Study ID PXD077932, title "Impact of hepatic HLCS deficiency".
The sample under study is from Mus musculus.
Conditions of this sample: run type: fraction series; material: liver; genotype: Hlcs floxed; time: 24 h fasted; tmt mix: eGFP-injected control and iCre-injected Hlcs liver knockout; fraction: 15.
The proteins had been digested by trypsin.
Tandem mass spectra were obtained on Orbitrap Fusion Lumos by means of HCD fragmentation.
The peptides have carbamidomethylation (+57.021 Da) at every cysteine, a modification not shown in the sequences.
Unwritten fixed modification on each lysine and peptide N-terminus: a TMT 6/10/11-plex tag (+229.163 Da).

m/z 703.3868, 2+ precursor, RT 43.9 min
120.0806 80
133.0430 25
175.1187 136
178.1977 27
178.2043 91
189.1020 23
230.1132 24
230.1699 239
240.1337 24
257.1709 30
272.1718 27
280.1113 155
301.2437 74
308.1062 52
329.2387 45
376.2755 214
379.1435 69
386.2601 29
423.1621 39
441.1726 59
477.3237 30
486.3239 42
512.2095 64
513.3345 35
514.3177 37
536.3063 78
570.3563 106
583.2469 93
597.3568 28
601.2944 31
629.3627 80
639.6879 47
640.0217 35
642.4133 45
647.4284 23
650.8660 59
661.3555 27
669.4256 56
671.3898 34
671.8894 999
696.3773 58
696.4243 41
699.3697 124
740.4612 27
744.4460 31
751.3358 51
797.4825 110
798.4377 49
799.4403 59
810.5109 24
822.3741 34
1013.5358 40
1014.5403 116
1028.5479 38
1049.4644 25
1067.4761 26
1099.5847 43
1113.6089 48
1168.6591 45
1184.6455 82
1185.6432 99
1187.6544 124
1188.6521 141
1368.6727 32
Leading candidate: VGQM(+15.99)VISGVDR
Conf.: 90%
Alternatives: nothing close
Mods: oxidation on M4
Elemental formula: C56[13C]4H105N16[15N]O19S
Matched intensity: 16%
Organism: Mus musculus
Labelled peaks: 230.1699 = whole tag, 175.1187 = y1, 301.2437 = a1, 329.2387 = b1, 486.3239 = a3, 696.4243 = b5-64, 1013.5358 = y10-64, 514.3177 = b3, 671.3898 = prec-64^2, 386.2601 = b2, 597.3568 = b4-64, 661.3555 = b4